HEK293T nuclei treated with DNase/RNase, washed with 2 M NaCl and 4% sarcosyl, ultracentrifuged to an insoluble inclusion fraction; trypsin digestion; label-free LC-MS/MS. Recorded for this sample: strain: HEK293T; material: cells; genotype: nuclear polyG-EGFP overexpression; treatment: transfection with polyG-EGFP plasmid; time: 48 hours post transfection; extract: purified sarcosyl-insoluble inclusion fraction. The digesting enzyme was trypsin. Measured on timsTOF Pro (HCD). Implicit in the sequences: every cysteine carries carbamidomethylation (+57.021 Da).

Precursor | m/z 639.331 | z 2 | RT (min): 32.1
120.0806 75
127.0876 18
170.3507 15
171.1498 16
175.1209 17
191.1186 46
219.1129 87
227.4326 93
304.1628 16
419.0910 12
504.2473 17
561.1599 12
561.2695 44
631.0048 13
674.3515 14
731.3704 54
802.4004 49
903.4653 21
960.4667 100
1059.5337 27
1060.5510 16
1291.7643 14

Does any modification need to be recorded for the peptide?
None.

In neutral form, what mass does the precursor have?
With 1.00728 as the proton mass, (m/z − 1.00728) × 2 = 1276.647 Da.

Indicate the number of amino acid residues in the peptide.
13 residues.

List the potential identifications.
FAVGTAGLGAEER
Est. probability: 99%

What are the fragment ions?
| m/z | ion |
|---|---|
| 175.1209 | y_1 |
| 304.1628 | y_2 |
| 504.2473 | y_4 |
| 561.2695 | y_5 |
| 674.3515 | y_6 |
| 731.3704 | y_7 |
| 802.4004 | y_8 |
| 903.4653 | y_9 |
| 960.4667 | y_10 |
| 1059.5337 | y_11 |
| 219.1129 | b_2 |
| 191.1186 | a_2 |
| 120.0806 | immonium F |

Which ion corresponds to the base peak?
The annotation at m/z 960.4667 is y_10, which stands for the last 10 residues (GTAGLGAEER), charge 1+.

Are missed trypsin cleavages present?
No.

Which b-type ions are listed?
b2.